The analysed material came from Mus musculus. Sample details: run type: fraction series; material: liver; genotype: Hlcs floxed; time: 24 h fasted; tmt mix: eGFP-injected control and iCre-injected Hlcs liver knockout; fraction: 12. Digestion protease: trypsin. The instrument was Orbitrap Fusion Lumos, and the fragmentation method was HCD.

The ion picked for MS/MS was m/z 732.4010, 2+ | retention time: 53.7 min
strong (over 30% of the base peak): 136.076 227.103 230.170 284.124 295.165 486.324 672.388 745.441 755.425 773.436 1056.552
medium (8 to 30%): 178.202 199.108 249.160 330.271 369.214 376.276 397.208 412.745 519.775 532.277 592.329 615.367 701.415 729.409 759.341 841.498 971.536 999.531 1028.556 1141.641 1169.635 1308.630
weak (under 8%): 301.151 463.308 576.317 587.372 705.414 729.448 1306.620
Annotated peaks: 295.17 (y2); 486.32 (b2); 615.37 (b3); 672.39 (b4); 773.44 (b5); 999.53 (b7); 1056.55 (b8); 1169.64 (b9); 755.43 (b5-H2O); 519.78 (b8-H2O^2+); 576.32 (b9-H2O^2+); 330.27 (a1); 587.37 (a3); 745.44 (a5); 971.54 (a7); 1028.56 (a8); 1141.64 (a9); 199.11 (int TP); 227.10 (int PE); 284.12 (int PEG); 397.21 (int PEGL); 136.08 (imm(Y)); 230.17 (cleaved tag)
First choice: K(tmt)QEGTPEGLYL
Conf.: 0.95
Competing matches: none in contention
Modifications: a TMT 6/10/11-plex tag on K1
Precursor error: +0.3 ppm
Share of listed intensity explained: 81%
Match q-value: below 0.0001
Neutral mass: 1462.787 Da
Residues whose order the peaks leave open: K1-Q2, P6-E7, Y10-L11